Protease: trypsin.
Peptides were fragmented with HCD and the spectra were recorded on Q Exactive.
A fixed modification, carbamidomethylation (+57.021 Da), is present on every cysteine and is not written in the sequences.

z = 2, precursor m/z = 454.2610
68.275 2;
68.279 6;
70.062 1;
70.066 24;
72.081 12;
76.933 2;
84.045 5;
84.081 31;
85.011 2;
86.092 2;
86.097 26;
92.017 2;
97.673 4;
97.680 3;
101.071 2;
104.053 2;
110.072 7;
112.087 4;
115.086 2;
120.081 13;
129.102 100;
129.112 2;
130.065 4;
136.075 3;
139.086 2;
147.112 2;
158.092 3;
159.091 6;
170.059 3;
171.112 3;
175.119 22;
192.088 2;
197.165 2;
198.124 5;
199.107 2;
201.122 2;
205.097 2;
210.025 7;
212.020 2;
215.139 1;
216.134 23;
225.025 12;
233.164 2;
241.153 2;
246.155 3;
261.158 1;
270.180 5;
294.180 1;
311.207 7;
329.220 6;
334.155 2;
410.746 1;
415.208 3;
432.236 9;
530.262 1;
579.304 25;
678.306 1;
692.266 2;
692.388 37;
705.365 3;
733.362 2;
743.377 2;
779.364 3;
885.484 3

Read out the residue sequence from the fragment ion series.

A neutral mass of 906.507 Da follows from the precursor at m/z 454.2610 with charge 2+.

y ions: C-terminus first, starting mass water plus a proton (19.018):
y1 175.119: +156.101 = R
y2 246.155: +71.036 = A
y3 432.236: +186.081 = W
y4 579.304: +147.068 = F
y5 692.388: +113.084 = L/I
How far from the last y ion to MH+? 215.13 = a gap that fits K + S (order open)

The b series is read from the N-terminus and starts from a proton (1.007):
b2 216.134: +215.127 = a gap that fits K + S (order open)
b3 329.220: +113.086 = L/I

Combined: <215.127>LFWAR. These steps give only the mass of each gap. Each L may be isoleucine.

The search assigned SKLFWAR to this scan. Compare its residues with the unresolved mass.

- SK: calculated 215.127, observed 215.127
Its calculated mass is 906.508 Da, and the precursor gives 906.507.

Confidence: almost certain, 99%
Assigned peaks: 692.388 (y5), 84.081 (imm K-NH3), 86.097 (imm L/I), 579.304 (y4), 216.134 (b2), 175.119 (y1), 120.081 (imm F), 432.236 (y3), 311.207 (b3-H2O), 159.091 (imm W), 329.220 (b3), 198.124 (b2-H2O), 112.087 (imm R-NH3), 246.155 (y2), 158.092 (y1-NH3), 415.208 (y3-NH3), 199.107 (b2-NH3), 410.746 (y6(2+))